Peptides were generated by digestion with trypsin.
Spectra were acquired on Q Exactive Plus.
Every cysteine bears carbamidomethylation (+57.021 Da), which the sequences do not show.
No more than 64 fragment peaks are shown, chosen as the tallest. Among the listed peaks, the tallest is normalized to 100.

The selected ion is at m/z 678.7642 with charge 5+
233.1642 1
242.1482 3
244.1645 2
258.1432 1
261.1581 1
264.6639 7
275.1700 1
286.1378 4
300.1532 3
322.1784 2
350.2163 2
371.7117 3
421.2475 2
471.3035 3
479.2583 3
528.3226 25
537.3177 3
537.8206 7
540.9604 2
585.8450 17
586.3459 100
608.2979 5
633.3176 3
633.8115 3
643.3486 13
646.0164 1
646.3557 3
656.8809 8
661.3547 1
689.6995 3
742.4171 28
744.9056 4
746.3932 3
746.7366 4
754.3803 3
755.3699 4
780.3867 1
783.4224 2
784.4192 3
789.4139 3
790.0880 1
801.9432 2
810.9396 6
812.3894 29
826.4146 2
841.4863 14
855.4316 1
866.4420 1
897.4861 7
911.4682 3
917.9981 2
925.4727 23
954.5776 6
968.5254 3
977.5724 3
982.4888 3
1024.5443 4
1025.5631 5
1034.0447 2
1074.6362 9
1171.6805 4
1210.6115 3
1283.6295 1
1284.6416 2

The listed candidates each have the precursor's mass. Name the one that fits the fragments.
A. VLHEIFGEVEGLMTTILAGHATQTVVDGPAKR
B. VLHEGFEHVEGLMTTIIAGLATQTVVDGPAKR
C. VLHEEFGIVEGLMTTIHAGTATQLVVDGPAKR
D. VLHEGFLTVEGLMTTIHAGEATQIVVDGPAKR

C, that is, VLHEEFGIVEGLMTTIHAGTATQLVVDGPAKR. How many b and y ions match? 23 for A, 12 for B, 27 for C and 13 for D.

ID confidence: very high
Fragment annotation:
242.1482: QL internal
264.6639: y5++
286.1378: VEG internal
300.1532: EGL internal
322.1784: y6++
350.2163: b3
371.7117: y7++
421.2475: y8++
471.3035: y4
479.2583: b4
528.3226: y5
540.9604: y16+++
608.2979: b5
643.3486: y6
646.0164: y19+++
689.6995: y20+++
742.4171: y7
746.3932: y22+++
755.3699: b6
789.4139: y23+++
801.9432: y16-H2O++
810.9396: y16++
812.3894: b7
841.4863: y8
917.9981: y18++
925.4727: b8
954.5776: y9
968.5254: y19++
1024.5443: b9
1034.0447: y20++
1210.6115: b11